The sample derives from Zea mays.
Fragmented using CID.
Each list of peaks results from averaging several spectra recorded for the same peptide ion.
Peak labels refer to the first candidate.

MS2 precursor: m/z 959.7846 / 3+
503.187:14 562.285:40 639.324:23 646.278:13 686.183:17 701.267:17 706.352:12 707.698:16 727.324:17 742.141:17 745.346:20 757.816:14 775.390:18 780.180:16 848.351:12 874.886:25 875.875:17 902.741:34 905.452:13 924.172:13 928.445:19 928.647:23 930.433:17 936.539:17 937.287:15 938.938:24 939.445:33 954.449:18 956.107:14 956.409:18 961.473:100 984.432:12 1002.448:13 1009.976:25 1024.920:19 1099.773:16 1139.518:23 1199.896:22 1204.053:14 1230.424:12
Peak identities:
m/z 562.29: y(6)
m/z 775.39: y(9) +AAA
m/z 874.89: y(18)(2+)
m/z 938.94: y(19)(2+) +K
m/z 1009.98: y(21)(2+) +AA
m/z 646.28: b(8)
m/z 745.35: b(9) +V
m/z 930.43: b(11) +NA
m/z 727.32: b(9)-H2O
m/z 984.43: b(12)-NH3
m/z 939.45: y(19)(2+) M+1
Top hit: TAGGGQSSVNAAKPSQTGNMEEAAASAAASR
Posterior probability: 0.90
Elemental formula: C113H189N39O47S; Monoisotopic mass: 2876.3319 Da; Order not fixed by the main ion series: T1-S8, P14-E22, S26-R31